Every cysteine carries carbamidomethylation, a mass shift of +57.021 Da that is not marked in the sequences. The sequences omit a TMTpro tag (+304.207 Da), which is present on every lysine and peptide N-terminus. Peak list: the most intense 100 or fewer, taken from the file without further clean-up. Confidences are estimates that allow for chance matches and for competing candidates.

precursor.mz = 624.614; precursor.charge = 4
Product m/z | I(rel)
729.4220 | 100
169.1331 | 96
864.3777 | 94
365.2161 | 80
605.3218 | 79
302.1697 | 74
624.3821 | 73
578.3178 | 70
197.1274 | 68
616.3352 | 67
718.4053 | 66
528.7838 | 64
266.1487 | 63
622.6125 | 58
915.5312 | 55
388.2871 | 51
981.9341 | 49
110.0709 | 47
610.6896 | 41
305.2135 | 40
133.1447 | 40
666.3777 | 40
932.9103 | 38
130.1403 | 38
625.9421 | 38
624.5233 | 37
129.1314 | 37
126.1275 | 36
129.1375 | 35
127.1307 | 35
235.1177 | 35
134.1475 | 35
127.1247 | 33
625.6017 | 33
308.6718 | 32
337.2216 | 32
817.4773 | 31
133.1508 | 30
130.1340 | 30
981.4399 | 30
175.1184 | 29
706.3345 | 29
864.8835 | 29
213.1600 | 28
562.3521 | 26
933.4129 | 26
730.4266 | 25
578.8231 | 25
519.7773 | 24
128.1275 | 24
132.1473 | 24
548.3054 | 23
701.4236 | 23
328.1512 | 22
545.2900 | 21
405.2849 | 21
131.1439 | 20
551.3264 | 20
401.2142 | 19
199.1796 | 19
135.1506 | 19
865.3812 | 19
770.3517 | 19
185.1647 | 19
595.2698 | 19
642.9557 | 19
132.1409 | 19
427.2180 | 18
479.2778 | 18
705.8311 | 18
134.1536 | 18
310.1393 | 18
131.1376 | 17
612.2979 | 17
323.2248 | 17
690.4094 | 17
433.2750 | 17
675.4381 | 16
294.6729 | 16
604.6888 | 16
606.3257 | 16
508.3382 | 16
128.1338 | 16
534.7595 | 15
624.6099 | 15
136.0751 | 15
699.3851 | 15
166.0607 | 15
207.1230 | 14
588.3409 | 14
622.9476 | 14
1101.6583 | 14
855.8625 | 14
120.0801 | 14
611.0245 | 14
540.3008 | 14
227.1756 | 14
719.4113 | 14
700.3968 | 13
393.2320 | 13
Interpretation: SSHLPTEVIEKPPAVPVS
Certainty: 0.99
Modifications: only the fixed ones; Calculated mass: 2494.4292 Da; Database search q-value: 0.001; Protein: Microtubule-associated protein 1B (MAP1B, P46821); Cleavage: one end was not made by the enzyme; Residues whose order the peaks leave open: S1-S2, P5-E7, I9-E10, P12-V15, P16-S18
Assignments:
- b4, 729.4220
- b4++, 365.2161
- y3, 302.1697
- b8++, 578.3178
- b3, 616.3352
- b7++, 528.7838
- int. PPA, 266.1487
- b11++, 915.5312
- immonium H, 110.0709
- b11+++, 610.6896
- cleaved tag, 305.2135
- reporter ion, 133.1447
- y7, 666.3777
- reporter ion, 130.1403
- reporter ion, 129.1314
- reporter ion, 126.1275
- reporter ion, 129.1375
- reporter ion, 127.1307
- reporter ion, 134.1475
- reporter ion, 127.1247
- b3++, 308.6718
- reporter ion, 133.1508
- reporter ion, 130.1340
- b4 13C, 730.4266
- b8++ 13C, 578.8231
- b7-H2O++, 519.7773
- reporter ion, 128.1275
- reporter ion, 132.1473
- a4, 701.4236
- int. PTE, 328.1512
- reporter ion, 131.1439
- reporter ion, 135.1506
- reporter ion, 132.1409
- int. PTEV, 427.2180
- b2, 479.2778
- reporter ion, 134.1536
- int. PTE-H2O, 310.1393
- reporter ion, 131.1376
- int. IEK, 675.4381
- reporter ion, 128.1338
- parent++++, 624.6099
- b10++, 699.3851
- a3, 588.3409
- b11+++ 13C, 611.0245
- int. PTEVI, 540.3008

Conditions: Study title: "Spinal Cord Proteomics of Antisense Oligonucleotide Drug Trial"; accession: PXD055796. Sample organism: Homo sapiens. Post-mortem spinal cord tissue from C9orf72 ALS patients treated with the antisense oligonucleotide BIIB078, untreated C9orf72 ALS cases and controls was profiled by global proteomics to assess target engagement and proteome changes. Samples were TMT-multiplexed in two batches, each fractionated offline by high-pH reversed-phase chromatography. Recorded for this sample: run type: fraction series; material: spinal cord tissue; extract: high-pH reversed-phase peptide fraction; fraction: 87. Proteins were digested with trypsin. Spectra were acquired by HCD fragmentation; the instrument was Orbitrap Astral.